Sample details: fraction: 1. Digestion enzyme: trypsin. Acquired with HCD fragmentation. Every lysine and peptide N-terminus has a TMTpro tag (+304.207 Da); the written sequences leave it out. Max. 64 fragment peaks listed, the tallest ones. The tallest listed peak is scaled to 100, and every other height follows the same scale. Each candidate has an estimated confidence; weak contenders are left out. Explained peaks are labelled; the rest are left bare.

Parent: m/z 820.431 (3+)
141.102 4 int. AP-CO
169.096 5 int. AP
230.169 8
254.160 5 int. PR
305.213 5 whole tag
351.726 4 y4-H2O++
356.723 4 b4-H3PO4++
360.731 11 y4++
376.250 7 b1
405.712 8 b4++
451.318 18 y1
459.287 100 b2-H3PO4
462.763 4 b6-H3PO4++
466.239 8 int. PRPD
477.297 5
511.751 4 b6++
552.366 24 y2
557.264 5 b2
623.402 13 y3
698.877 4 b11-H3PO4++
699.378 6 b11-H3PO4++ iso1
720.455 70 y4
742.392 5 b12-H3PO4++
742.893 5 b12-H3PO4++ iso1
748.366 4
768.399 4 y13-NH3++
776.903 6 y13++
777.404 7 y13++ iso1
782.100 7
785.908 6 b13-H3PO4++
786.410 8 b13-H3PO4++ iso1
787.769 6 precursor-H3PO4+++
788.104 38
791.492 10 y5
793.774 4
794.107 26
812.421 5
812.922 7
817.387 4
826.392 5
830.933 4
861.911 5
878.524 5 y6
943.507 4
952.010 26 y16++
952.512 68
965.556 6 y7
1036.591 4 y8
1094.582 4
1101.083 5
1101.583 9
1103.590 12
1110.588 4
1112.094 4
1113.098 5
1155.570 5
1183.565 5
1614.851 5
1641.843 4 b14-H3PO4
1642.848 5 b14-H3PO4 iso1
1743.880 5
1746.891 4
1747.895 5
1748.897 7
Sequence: AT[+79.9663]PRPDSNSLASSAPATK
Estimated confidence: 99%
Formula: C89[13C]14H174N25[15N]4O37P | Explained intensity: 60% | Bond coverage: 13 of 17